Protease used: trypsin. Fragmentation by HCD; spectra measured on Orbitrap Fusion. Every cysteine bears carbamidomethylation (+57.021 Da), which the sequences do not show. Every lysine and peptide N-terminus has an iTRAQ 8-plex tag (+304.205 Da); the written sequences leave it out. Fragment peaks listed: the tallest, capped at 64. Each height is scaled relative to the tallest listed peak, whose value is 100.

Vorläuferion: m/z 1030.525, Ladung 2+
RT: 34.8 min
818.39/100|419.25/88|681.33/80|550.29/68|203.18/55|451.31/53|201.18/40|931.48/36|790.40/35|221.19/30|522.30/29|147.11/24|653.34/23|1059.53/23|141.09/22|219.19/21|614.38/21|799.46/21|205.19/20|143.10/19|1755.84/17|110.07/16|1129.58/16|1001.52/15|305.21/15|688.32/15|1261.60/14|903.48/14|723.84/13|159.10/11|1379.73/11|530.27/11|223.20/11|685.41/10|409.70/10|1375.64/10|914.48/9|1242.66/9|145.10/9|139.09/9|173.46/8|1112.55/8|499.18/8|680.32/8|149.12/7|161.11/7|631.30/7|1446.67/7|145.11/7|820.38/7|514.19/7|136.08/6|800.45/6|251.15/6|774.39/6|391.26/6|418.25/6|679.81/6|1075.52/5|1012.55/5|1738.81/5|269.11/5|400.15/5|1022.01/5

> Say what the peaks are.
imm(H)	110.07
imm(Y)	136.08
internal HI	251.15
internal MH	269.11
a1	391.26
b1	419.25
y1	451.31
a2	522.30
b6²⁺	530.27
b2	550.29
y2	614.38
b8²⁺	631.30
a3	653.34
b9-NH3²⁺	679.81
b3	681.33
y3	685.41
b9²⁺	688.32
b10²⁺	723.84
a4	790.40
y4	799.46
b4	818.39
a5	903.48
y5	914.48
b5	931.48
y6	1001.52
prec-NH3²⁺	1022.01
b6	1059.53
y7-NH3	1112.55
y7	1129.58
y8	1242.66
b8	1261.60
b9	1375.64
y9	1379.73
b10	1446.67

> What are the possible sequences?
#1 NMMHIQSDNAYK, probability 99%

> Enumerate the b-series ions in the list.
b1, b2, b3, b4, b5, b6, b8, b9 and b10.

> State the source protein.
Nebulin isoform 3 (A0A481BBQ7), residues 1153 to 1164; the same sequence is also encoded elsewhere (other genes: 42).

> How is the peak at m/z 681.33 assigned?
m/z 681.33 is assigned as b3, that is, the first 3 residues (NMM), charge 1+.

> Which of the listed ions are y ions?
y1, y2, y3, y4, y5, y6, y7, y8 and y9.